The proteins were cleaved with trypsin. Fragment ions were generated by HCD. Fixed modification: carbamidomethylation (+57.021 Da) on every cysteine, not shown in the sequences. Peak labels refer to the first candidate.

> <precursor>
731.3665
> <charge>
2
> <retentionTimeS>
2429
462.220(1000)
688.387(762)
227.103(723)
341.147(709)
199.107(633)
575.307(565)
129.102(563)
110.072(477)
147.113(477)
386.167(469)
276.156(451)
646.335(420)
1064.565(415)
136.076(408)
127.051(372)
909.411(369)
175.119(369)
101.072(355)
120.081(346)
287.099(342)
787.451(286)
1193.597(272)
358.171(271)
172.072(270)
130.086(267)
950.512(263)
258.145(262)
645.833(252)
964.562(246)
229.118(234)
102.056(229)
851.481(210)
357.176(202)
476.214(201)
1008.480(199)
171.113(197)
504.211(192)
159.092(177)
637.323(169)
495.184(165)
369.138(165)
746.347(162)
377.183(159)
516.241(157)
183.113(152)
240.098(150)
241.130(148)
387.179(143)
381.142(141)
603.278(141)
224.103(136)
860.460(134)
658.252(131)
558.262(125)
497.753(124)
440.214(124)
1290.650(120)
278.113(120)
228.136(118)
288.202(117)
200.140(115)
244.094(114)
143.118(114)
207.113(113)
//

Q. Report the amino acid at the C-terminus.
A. Residue: lysine (K).

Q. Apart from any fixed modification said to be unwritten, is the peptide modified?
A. Modifications to report: none.

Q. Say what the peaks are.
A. [(147.113, "y1"), (276.156, "y2"), (462.220, "y4"), (575.307, "y5"), (688.387, "y6"), (787.451, "y7"), (950.512, "y8"), (1064.565, "y9"), (1193.597, "y10"), (1290.650, "y11"), (645.833, "y11 2+"), (172.072, "b2"), (129.102, "y1-H2O"), (130.086, "y1-NH3"), (258.145, "y2-H2O"), (637.323, "y11-NH3 2+"), (381.142, "b4-NH3"), (495.184, "b5-NH3"), (658.252, "b6-NH3"), (241.130, "a3"), (341.147, "internal NPE"), (377.183, "internal NYV"), (504.211, "internal PENY"), (603.278, "internal PENYV"), (102.056, "Imm-E"), (136.076, "Imm-Y")]

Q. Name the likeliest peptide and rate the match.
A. GNPENYVLIGEEK
Reliability: secure, 99%